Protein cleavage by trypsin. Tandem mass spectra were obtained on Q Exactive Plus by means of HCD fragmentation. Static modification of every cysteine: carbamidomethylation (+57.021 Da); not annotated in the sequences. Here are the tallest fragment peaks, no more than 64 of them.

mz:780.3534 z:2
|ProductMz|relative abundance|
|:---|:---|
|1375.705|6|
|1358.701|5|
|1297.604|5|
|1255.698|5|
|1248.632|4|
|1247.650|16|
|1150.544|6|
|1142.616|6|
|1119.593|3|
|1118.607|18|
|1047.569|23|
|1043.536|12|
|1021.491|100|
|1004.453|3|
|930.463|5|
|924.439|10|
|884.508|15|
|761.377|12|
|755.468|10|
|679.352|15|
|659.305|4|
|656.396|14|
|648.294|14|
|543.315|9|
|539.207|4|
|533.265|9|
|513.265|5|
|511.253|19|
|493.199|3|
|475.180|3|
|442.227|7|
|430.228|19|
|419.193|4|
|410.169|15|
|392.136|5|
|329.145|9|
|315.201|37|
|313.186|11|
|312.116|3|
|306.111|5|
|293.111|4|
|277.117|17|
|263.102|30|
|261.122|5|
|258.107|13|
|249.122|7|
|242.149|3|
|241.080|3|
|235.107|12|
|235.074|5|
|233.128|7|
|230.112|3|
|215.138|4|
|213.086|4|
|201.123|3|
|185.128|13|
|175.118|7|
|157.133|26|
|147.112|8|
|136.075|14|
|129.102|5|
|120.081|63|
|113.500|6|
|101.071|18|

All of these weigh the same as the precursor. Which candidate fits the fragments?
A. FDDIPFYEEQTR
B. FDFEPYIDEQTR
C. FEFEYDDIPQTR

Answer: B

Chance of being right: 99%
Marked peaks:
175.12: y1 +R
533.27: y4 +EQT
648.29: y5 +D
761.38: y6 +I
924.44: y7 +Y
1021.49: y8 +P
511.25: y8^2
1150.54: y9 +E
1297.60: y10 +F
263.10: b2 +FD
410.17: b3 +F
539.21: b4 +E
235.11: a2
230.11: int. QT
233.13: int. PY-CO
249.12: int. FE-CO
258.11: int. EQ
261.12: int. PY
277.12: int. FE
101.07: imm(Q)
120.08: imm(F)
136.08: imm(Y)
Looks chimeric with: M(+15.99)SALVINDLDAGLGR (2+, m/z 780.90): b2 235.07, b3 306.11, b4 419.19, y9 930.46, y11 1142.62, y12 1255.70